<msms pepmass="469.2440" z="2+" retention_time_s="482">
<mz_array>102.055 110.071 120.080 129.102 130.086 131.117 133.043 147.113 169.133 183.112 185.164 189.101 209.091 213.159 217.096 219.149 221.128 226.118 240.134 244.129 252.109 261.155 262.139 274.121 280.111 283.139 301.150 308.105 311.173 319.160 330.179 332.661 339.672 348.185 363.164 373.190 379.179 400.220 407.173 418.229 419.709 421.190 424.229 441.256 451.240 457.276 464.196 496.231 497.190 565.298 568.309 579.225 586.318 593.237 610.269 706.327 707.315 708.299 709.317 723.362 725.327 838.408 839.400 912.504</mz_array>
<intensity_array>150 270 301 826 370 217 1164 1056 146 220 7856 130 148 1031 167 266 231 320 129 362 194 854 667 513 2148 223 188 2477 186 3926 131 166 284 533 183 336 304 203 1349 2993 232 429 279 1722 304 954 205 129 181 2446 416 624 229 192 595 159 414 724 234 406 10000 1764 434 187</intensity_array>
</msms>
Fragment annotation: imm F at 120.080 | y1-18 at 129.102 | y1-17 at 130.086 | imm C(cam) at 133.043 | y1 at 147.113 | a2 at 185.164 | b2 at 213.159 | y2-18 at 244.129 | y2 at 262.139 | int. IC[Carbamidomethyl] at 274.121 | int. C[Carbamidomethyl]F-28 at 280.111 | y3-18 at 301.150 | int. C[Carbamidomethyl]F at 308.105 | y3 at 319.160 | y6(2+) at 363.164 | b3 at 373.190 | y4-18 at 400.220 | int. C[Carbamidomethyl]FV at 407.173 | y4 at 418.229 | y7(2+) at 419.709 | int. IC[Carbamidomethyl]F at 421.190 | int. C[Carbamidomethyl]FVG at 464.196 | y5 at 565.298 | y6-18 at 707.315 | y6-17 at 708.299 | y6 at 725.327 | y7 at 838.408
Peptide: VIC[Carbamidomethyl]FVGDK (99%)
Theoretical neutral mass: 936.4739 Da
Share of listed intensity explained: 78%
Bonds covered: 7 of 7
Residues whose order the peaks leave open: none

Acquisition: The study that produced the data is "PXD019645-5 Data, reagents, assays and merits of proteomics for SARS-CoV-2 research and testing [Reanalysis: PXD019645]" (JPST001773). Protease for the digest: trypsin. The peptides were measured on Orbitrap Fusion Lumos.